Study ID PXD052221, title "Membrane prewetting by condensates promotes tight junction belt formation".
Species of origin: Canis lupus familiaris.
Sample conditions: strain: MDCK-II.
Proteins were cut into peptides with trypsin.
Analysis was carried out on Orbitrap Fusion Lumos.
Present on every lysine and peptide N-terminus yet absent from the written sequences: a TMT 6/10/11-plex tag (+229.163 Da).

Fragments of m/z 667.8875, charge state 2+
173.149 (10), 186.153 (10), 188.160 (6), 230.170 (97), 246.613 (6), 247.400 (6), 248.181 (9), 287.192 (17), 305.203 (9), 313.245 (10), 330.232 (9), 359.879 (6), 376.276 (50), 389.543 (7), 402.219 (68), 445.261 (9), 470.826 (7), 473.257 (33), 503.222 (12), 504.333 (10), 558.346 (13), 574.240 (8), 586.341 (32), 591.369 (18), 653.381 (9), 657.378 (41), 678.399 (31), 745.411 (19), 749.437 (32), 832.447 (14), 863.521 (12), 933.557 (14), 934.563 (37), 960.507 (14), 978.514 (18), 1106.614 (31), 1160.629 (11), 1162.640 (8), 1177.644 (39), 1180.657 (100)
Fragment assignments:
376.276	y1
504.333	y2
591.369	y3
678.399	y4
749.437	y5
933.557	y7
287.192	b1
402.219	b2
473.257	b3
586.341	b4
657.378	b5
445.261	a3
558.346	a4
230.170	tag ion
ID: GDALASSQK (0.99)
Formula: C51[13C]8H101N13[15N]2O19
Calculated monoisotopic mass: 1333.7607 Da
Error: -0.2 ppm
Matched intensity: 52%
Backbone bonds with an ion: 8 of 8
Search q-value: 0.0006
Neutral mass: 1333.760 Da
Order taken from the database: none